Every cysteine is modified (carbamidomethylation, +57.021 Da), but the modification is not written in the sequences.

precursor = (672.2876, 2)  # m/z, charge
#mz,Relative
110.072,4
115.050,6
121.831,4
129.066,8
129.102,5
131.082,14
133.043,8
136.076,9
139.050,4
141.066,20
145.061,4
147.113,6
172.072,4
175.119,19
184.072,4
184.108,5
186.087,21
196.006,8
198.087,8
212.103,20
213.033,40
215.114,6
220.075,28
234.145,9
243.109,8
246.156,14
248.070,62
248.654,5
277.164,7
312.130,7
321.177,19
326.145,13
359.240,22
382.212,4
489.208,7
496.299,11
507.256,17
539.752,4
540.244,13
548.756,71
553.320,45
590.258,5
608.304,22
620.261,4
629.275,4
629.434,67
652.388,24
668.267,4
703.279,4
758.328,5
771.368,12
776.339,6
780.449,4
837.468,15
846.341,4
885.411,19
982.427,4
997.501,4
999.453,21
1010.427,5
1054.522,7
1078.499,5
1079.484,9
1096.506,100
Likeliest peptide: SCPNNYTWSSK
Confidence in the match: firm
Mods: only the fixed ones
Mass error: -0.4 ppm
Explained intensity: 53%
Cleavages seen: 9 of 10
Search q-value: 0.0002
Organism: Phaffia rhodozyma
Precursor neutral mass: 1342.561 Da
Order not fixed by the main ion series: S1-C2
Assignments:
y1-H2O 129.102
imm C(cam) 133.043
imm Y 136.076
y1 147.113
int. PN-CO 184.108
int. PN 212.103
a2 220.075
y2 234.145
b2 248.070
y3 321.177
int. PNN 326.145
int. PNNY 489.208
y4 507.256
y9-H2O++ 539.752
y9-NH3++ 540.244
y9++ 548.756
int. PNNYT 590.258
y5 608.304
y10-NH3++ 620.261
y6 771.368
int. PNNYTW 776.339
y7 885.411
y8-NH3 982.427
y8 999.453
y9-H2O 1078.499
y9-NH3 1079.484
y9 1096.506

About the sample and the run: Sample source (organism): Phaffia rhodozyma. Experimental condition: strain: CBS 6938; genotype: wild type; material: cells; time: 12 h culture; extract: K-ε-GG ubiquitin remnant peptide enrichment. Digest: trypsin. Run on Q Exactive HF-X, fragmented with HCD.